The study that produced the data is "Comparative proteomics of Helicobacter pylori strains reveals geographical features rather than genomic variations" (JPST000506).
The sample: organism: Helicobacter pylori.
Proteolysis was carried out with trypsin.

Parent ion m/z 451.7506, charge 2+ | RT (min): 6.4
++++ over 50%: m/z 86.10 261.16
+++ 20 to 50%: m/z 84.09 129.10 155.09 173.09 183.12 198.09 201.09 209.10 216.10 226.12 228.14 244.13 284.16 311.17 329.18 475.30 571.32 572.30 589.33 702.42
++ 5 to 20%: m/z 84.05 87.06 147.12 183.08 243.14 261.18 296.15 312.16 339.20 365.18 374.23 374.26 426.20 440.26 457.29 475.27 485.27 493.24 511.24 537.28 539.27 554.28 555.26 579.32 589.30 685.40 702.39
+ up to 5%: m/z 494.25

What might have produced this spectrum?
EALNTLNK (confidence 0.95)

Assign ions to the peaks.
y1-H2O = 129.10, y1 = 147.12, a2 = 173.09, b2-H2O = 183.08, b2 = 201.09, y2-NH3 = 244.13, y2 = 261.16, y4 = 475.30, y5-H2O = 571.32, y5-NH3 = 572.30, y5 = 589.33, y6-NH3 = 685.40, y6 = 702.42

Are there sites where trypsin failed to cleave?
The peptide contains none.

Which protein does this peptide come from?
Helicobacter outer membrane protein (HPATCC43504_00452, A0AAD1DB07, Helicobacter pylori), residues 461 to 468; it is shared, with other genes numbering 17.

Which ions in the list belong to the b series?
b2.